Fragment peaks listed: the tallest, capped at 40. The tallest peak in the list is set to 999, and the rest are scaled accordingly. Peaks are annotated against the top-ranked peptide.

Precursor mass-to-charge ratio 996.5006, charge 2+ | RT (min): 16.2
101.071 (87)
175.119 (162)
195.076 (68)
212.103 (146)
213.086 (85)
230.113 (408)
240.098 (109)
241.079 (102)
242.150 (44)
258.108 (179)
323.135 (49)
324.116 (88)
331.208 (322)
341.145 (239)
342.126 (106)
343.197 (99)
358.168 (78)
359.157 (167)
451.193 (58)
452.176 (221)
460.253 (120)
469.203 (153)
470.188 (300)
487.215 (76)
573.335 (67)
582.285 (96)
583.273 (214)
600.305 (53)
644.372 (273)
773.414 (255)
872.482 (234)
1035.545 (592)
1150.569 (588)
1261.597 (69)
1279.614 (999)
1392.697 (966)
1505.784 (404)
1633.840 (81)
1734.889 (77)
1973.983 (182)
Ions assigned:
m/z 175.119: y1
m/z 331.208: y3
m/z 460.253: y4
m/z 573.335: y5
m/z 644.372: y6
m/z 773.414: y7
m/z 872.482: y8
m/z 1035.545: y9
m/z 1150.569: y10
m/z 1279.614: y11
m/z 1392.697: y12
m/z 1505.784: y13
m/z 1633.840: y14
m/z 1734.889: y15
m/z 258.108: b2
m/z 359.157: b3
m/z 487.215: b4
m/z 1261.597: y11-H2O
m/z 240.098: b2-H2O
m/z 241.079: b2-NH3
m/z 341.145: b3-H2O
m/z 342.126: b3-NH3
m/z 469.203: b4-H2O
m/z 470.188: b4-NH3
m/z 582.285: b5-H2O
m/z 583.273: b5-NH3
m/z 101.071: a1
m/z 230.113: a2
m/z 242.150: internal QL
m/z 343.197: internal TQL
Proposed peptide: QETQLLEDYVEAIEGVR - 99%
Mods: none
Formula: C86H138N22O32
Calculated monoisotopic mass: 1990.9848 Da
Mass error: +1.0 ppm
Explained intensity: 88%
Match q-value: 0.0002
Observed mass: 1990.987 Da

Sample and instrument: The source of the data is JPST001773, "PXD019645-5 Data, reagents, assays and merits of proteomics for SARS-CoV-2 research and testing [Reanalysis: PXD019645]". Digestion enzyme: trypsin. For these measurements the instrument was Orbitrap Fusion Lumos.